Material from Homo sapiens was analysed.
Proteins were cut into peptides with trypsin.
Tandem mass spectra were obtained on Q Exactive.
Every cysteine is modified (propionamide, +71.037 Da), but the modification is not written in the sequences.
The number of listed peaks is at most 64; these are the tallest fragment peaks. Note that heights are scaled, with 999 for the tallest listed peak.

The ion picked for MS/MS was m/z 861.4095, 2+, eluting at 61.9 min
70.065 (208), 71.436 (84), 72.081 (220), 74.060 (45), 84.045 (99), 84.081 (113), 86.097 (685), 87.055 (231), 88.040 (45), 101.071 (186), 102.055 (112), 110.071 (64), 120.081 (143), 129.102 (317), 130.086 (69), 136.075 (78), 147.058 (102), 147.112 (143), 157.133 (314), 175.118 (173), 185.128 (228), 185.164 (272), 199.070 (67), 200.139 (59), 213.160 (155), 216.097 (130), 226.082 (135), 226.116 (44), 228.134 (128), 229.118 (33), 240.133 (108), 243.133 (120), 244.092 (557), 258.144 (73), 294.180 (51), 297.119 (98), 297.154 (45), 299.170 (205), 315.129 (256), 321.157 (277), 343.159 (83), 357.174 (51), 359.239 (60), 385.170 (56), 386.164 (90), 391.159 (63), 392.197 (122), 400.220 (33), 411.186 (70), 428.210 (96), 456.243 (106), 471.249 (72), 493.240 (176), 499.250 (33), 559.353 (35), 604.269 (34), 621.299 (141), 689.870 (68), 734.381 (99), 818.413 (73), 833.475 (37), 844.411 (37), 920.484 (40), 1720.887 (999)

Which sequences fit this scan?
ALNEACESVIQTACK (99%)

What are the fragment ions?
immonium V (72.081), immonium T (74.060), immonium E-H2O (84.045), immonium K-NH3 (84.081), immonium L/I (86.097), immonium N (87.055), immonium Q (101.071), immonium E (102.055), y1-H2O (129.102), y1-NH3 (130.086), y1 (147.112), a2 (157.133), b2 (185.128), internal NEA-H2O (297.119), b3 (299.170), internal NEA (315.129), y2 (321.157), internal LNE (357.174), y3 (392.197), a4 (400.220), b4-NH3 (411.186), b4 (428.210), y4 (493.240), b5 (499.250), y5-NH3 (604.269), y5 (621.299), y6 (734.381), y8 (920.484)

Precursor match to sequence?
Against the calculated m/z of 861.4135, the error is -4.6 ppm.

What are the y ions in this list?
y1, y2, y3, y4, y5, y6 and y8.

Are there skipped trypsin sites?
Zero.